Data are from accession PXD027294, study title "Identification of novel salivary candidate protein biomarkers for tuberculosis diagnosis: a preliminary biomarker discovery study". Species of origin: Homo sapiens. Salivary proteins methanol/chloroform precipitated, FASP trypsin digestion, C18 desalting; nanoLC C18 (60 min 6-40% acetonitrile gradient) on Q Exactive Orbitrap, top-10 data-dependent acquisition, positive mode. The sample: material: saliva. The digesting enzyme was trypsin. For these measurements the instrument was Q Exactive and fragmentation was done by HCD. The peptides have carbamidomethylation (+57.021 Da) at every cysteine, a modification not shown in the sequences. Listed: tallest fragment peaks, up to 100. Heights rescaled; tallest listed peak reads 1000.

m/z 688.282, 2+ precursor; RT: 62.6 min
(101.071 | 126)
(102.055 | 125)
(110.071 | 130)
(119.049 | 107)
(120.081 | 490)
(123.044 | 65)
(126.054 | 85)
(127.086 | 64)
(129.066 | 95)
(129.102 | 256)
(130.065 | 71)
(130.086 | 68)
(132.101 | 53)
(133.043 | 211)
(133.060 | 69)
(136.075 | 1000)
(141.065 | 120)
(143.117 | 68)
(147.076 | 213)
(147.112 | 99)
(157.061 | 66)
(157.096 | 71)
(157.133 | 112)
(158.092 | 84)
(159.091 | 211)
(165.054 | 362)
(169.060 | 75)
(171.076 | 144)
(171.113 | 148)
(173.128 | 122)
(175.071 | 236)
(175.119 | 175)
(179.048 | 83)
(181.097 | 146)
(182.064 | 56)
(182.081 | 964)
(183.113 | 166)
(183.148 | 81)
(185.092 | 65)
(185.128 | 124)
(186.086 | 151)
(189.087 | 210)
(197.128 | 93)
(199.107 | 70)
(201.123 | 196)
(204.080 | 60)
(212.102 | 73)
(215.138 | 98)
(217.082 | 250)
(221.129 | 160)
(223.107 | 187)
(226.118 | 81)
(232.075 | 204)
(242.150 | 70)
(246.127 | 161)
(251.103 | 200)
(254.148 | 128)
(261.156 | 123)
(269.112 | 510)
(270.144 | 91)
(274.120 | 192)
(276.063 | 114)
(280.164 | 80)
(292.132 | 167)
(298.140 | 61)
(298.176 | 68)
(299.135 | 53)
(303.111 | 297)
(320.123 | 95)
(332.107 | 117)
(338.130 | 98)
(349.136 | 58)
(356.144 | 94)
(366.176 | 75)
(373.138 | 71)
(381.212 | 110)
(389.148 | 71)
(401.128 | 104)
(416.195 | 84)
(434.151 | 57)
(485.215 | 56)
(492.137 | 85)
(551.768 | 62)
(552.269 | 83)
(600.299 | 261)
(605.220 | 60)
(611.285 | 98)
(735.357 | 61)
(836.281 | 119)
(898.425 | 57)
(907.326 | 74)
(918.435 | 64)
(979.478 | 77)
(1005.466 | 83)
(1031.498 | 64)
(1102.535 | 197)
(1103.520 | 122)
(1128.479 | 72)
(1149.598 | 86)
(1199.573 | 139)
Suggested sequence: SEDCLCAALSSY
ID confidence: 0.99
Not ruled out: none
Modifications: only the fixed ones | Molecular formula: C55H86N14O23S2 | Calculated monoisotopic mass: 1374.5432 Da | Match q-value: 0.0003 | Order not shown by the fragments: S1-E2, C6-A7
Peaks accounted for: 102.055 immonium E | 133.043 immonium C(cam) | 136.075 immonium Y | 182.081 y1+ | 189.087 a2+ | 217.082 b2+ | 251.103 y2-H2O+ | 269.112 y2+ | 303.111 int CAA | 332.107 b3+ | 338.130 y3-H2O+ | 356.144 y3+ | 389.148 int DCL | 416.195 int LCAA | 434.151 int CLC | 492.137 b4+ | 605.220 b5+ | 836.281 b7+ | 907.326 b8+